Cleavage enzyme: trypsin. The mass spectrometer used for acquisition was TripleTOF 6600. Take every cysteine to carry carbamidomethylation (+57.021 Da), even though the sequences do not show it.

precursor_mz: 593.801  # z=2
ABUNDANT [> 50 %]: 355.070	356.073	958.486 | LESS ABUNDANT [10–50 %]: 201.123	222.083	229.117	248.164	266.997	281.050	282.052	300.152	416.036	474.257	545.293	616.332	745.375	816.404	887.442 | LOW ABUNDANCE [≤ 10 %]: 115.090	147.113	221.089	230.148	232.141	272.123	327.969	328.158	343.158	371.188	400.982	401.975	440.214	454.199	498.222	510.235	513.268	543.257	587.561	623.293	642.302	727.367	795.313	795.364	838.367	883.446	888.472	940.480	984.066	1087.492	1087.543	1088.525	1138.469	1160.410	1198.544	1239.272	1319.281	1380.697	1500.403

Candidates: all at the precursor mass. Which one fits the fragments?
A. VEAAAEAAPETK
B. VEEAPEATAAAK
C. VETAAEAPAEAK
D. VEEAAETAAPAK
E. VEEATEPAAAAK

A, which is VEAAAEAAPETK. Ion types: b and y; matched: 14 for A, 4 for B, 4 for C, 4 for D and 4 for E.

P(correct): 99%
Ion assignments:
147.113,y1
201.123,a2
229.117,b2
230.148,y2-H2O
248.164,y2
272.123,int EAA
300.152,b3
371.188,b4
474.257,y4
545.293,y5
616.332,y6
642.302,b7
727.367,y7-H2O
745.375,y7
816.404,y8
887.442,y9
940.480,y10-H2O
958.486,y10
1087.543,y11